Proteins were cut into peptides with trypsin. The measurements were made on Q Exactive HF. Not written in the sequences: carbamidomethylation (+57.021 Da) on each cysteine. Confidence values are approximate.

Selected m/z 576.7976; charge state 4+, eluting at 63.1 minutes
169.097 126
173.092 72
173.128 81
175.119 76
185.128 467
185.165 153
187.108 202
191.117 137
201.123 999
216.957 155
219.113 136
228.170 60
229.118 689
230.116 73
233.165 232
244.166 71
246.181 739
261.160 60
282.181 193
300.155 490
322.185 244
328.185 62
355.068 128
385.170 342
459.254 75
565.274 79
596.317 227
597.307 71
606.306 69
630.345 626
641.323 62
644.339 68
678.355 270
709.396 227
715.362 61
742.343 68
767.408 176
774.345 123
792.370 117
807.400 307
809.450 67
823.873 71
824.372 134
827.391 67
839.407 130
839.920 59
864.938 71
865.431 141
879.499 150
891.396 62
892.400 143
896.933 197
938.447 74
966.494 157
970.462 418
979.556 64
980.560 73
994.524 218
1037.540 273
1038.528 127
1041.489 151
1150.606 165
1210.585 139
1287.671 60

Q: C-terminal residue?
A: K = lysine.

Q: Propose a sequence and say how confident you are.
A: AIDLVDM[Oxidation]TAAHLAAQHPATDVK - high

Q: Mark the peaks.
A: 185.128 b2, 228.170 y2-H2O, 246.181 y2, 300.155 b3, 322.185 AHL internal, 328.185 DLV internal, 385.170 PATD internal, 630.345 y6, 644.339 y12++, 767.408 y7, 839.407 y16++, 864.938 y17-CH4SO++, 896.933 y17++, 966.494 y9, 1037.540 y10, 1150.606 y11, 1287.671 y12

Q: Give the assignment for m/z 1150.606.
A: Ion: y11. m/z: 1150.606. Corresponds to the last 11 residues (LAAQHPATDVK), charge 1+.